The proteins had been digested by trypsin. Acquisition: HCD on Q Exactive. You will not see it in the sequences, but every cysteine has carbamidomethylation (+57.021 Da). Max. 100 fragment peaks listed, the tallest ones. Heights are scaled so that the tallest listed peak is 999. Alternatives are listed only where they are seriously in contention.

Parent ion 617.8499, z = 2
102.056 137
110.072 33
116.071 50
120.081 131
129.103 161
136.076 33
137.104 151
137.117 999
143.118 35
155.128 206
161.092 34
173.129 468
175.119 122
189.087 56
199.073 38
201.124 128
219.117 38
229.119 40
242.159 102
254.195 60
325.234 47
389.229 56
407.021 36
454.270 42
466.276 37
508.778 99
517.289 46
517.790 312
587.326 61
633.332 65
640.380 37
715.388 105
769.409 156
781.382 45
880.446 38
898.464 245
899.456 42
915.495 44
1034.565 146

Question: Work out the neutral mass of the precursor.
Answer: That works out to 1233.685 Da: (m/z − 1.00728) × 2.

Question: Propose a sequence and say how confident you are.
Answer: SLK[Label:13C(6)15N(2)]EESVEAVK[Label:13C(6)15N(2)]
How sure: 0.99

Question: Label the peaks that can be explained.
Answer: 102.056 -> imm E, 137.117 -> y1-H2O, 155.128 -> y1, 173.129 -> a2, 201.124 -> b2, 229.119 -> int(VE), 254.195 -> y2, 325.234 -> y3, 454.270 -> y4, 466.276 -> b4, 508.778 -> y9-H2O 2+, 517.790 -> y9 2+, 640.380 -> y6, 769.409 -> y7, 880.446 -> y8-H2O, 898.464 -> y8, 1034.565 -> y9

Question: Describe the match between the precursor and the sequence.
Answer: By calculation the m/z is 617.8466, which means an error of +5.3 ppm.

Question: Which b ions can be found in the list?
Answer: b2 and b4.

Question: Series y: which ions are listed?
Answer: y1, y2, y3, y4, y6, y7, y8 and y9.

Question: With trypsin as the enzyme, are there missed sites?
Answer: None were missed.